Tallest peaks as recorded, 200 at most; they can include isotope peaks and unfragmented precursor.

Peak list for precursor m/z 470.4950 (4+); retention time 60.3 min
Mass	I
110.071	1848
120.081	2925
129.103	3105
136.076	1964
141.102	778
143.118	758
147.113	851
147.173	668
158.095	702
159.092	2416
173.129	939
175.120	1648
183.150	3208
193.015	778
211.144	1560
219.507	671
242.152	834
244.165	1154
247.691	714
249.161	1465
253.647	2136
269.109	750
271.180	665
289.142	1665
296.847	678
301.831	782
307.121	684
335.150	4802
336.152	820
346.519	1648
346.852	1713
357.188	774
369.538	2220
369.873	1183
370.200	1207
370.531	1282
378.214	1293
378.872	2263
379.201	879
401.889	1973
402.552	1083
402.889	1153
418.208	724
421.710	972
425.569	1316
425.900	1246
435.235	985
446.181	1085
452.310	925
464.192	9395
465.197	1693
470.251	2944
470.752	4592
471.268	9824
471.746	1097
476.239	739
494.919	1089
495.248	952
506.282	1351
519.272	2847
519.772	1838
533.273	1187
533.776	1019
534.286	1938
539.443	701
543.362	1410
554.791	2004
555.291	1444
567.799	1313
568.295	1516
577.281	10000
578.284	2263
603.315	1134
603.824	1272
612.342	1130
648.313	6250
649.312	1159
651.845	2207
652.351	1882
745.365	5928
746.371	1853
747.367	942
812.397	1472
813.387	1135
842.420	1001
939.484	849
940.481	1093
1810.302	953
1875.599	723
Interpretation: PLWHMFKPPPALEC[+57.0215]R (almost certain, 99%)
Elemental formula: C88H131N23O19S2 | Bonds covered: 12 of 14 | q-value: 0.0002 | Protein match: Rho-associated protein kinase 2 (Rock2, P70336) | Location: 1280-1294 | Organism: Mus musculus | Observed mass: 1877.951 Da | Residues whose order the peaks leave open: P1-L2, M5-F6
Matched peaks:
110.071: Imm-H
120.081: Imm-F
158.095: y1-NH3
159.092: Imm-W
175.120: y1
183.150: a2
211.144: b2
269.109: HM internal
289.142: y4²⁺
335.150: y2
336.152: y2 13C
346.519: b8³⁺
346.852: b8³⁺ 13C
378.872: b9³⁺
421.710: y7²⁺
446.181: y3-H2O
464.192: y3
465.197: y3 13C
494.919: y12³⁺
519.272: b8²⁺
519.772: b8²⁺ 13C
534.286: b4
567.799: b9²⁺
568.295: b9²⁺ 13C
577.281: y4
578.284: y4 13C
648.313: y5
649.312: y5 13C
651.845: b11²⁺
652.351: b11²⁺ 13C
745.365: y6
746.371: y6 13C
812.397: b6
842.420: y7
939.484: y8
940.481: b7

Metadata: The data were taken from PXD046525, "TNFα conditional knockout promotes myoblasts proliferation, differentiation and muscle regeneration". This one is from Mus musculus. Sample details: material: primary myoblasts; genotype: floxed control (Tnf flox); time: 2 days differentiation; extract: cytoplasmic protein fraction. Proteolytic enzyme: trypsin. How were the spectra acquired? On Orbitrap Exploris 480, using HCD.